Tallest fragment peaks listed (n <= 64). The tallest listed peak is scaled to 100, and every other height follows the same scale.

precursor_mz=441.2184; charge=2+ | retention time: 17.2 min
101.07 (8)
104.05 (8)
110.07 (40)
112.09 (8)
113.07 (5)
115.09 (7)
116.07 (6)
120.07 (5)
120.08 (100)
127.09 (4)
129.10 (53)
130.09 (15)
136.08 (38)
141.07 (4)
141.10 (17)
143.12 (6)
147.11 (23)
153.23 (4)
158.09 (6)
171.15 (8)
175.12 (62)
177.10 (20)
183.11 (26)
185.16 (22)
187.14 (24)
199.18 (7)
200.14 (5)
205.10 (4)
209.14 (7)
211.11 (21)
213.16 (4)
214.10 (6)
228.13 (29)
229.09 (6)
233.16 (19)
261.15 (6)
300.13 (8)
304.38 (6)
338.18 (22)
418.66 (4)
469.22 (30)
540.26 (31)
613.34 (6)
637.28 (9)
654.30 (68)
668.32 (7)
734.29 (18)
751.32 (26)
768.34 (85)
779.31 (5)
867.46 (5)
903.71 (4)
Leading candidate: INNAMYR
How sure: 99%
Could also be: none
Monoisotopic mass: 880.4225 Da; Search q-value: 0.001; Precursor neutral mass: 880.422 Da; Residues whose order the peaks leave open: none
Peak labels:
ion	m/z
immonium M	104.05
immonium R-NH3	112.09
immonium Y	136.08
y1-NH3+	158.09
y1+	175.12
a2+	200.14
b2-NH3+	211.11
b2+	228.13
int NN	229.09
int NNA	300.13
y2+	338.18
y3+	469.22
y4+	540.26
y5-NH3+	637.28
y5+	654.30
y6-NH3+	751.32
y6+	768.34

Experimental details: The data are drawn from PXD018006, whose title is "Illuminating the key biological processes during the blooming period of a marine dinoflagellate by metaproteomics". The sample derives from Prorocentrum donghaiense. Conditions of this sample: material: cells (field phytoplankton); setting: coastal sea, dinoflagellate bloom area; extract: tryptic peptides, high-pH reversed-phase fraction. Digestion was done with trypsin. Acquired on Q Exactive HF with HCD.